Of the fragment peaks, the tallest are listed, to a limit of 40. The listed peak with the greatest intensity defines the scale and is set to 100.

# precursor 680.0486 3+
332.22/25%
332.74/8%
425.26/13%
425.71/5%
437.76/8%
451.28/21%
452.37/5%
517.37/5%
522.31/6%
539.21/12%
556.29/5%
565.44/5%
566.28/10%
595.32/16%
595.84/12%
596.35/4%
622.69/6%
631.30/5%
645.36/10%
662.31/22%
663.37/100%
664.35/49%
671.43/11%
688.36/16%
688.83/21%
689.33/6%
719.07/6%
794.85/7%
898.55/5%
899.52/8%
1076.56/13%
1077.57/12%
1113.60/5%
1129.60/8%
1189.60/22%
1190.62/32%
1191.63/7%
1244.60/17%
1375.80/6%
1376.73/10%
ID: (+304.21)-VILDESDLWPDK(+304.21)
Confidence: confident
Also possible: none
Modifications: a TMTpro tag on the N-terminus and a TMTpro tag on K12
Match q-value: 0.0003
From protein: ABC-type probable sulfate transporter, periplasmic binding protein (KY5_6340c, A0A291QIH2)
Residues: 228-239
Measured neutral mass: 2037.124 Da
Stretches of unproven order: V1-I2, L3-E5, S6-D7
Identified fragments:
332.22/25% "y3^2+"
332.74/8% "n/a"
425.26/13% "y4^2+"
425.71/5% "n/a"
437.76/8% "b5^2+"
451.28/21% "y1"
452.37/5% "y1 M+1"
517.37/5% "b2"
522.31/6% "n/a"
539.21/12% "y6^2+ or b7^2+"
556.29/5% "n/a"
565.44/5% "n/a"
566.28/10% "y2"
595.32/16% "b8^2+"
595.84/12% "n/a"
596.35/4% "n/a"
622.69/6% "n/a"
631.30/5% "n/a"
645.36/10% "y3-H2O"
662.31/22% "n/a"
663.37/100% "y3"
664.35/49% "y3 M+1"
671.43/11% "n/a"
688.36/16% "n/a"
688.83/21% "b9^2+"
689.33/6% "n/a"
719.07/6% "n/a"
794.85/7% "b11^2+"
898.55/5% "n/a"
899.52/8% "n/a"
1076.56/13% "b7"
1077.57/12% "n/a"
1113.60/5% "n/a"
1129.60/8% "n/a"
1189.60/22% "b8"
1190.62/32% "n/a"
1191.63/7% "n/a"
1244.60/17% "n/a"
1375.80/6% "b9"
1376.73/10% "n/a"

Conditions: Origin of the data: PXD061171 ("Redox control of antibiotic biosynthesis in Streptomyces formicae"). The biological source of the sample is Streptomyces formicae. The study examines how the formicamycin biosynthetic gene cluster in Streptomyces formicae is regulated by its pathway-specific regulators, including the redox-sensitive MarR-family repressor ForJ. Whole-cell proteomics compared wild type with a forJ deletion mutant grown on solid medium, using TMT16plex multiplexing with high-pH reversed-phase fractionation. Sample conditions: material: whole-cell biomass; medium: SFM agar; time: 5 days growth. Digestion of the proteins employed trypsin. The peptide ions were fragmented by CID; the mass spectrometer was Orbitrap Eclipse. Fragment masses are of low resolution, good to about 0.5 m/z.